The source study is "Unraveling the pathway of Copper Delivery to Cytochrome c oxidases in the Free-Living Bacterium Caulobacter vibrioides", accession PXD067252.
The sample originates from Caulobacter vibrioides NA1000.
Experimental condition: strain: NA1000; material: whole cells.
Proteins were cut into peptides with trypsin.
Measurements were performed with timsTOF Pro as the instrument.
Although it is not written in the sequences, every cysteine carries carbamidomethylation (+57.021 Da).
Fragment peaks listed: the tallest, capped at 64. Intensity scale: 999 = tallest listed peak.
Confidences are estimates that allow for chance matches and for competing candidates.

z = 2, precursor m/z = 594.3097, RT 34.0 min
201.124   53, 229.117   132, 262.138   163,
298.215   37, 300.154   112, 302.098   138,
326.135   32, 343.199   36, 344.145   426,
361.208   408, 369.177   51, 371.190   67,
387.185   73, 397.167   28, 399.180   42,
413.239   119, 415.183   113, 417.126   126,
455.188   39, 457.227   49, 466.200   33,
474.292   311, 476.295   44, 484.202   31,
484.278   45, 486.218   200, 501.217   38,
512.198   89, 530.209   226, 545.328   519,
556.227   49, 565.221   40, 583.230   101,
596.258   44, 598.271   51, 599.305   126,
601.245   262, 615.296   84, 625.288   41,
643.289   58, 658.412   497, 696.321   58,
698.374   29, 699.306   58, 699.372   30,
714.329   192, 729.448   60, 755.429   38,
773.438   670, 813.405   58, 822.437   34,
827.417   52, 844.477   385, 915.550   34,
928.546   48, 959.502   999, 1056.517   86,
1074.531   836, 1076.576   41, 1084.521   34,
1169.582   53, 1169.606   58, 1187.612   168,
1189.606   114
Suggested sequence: LDDADLAIVDK
Estimated confidence: near certain, 99%
Mass error: -2.8 ppm | Cleavages seen: 9 of 10 | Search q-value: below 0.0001 | Organism: Caulobacter vibrioides | Stretches of unproven order: D10-K11
Assigned peaks:
ion	m/z
y(9)	959.502
y(10)	1074.531
y(7)	773.438
y(5)	545.328
y(6)	658.412
b(3)	344.145
y(3)	361.208
y(8)	844.477
y(4)	474.292
b(5)	530.209
b(7)	714.329
prec	1187.612
y(2)	262.138
int. DDA	302.098
b(2)	229.117
int. DDAD	417.126
int. DLAI	413.239
b(4)	415.183
int. ADL	300.154
b(5)-H2O	512.198
y(10)-H2O	1056.517
a(6)	615.296
a(4)	387.185
int. ADLA	371.190
b(6)	643.289
b(7)-H2O	696.321
a(2)	201.124
b(8)	827.417
y(7)-H2O	755.429
y(3)-H2O	343.199
b(3)-H2O	326.135
b(4)-H2O	397.167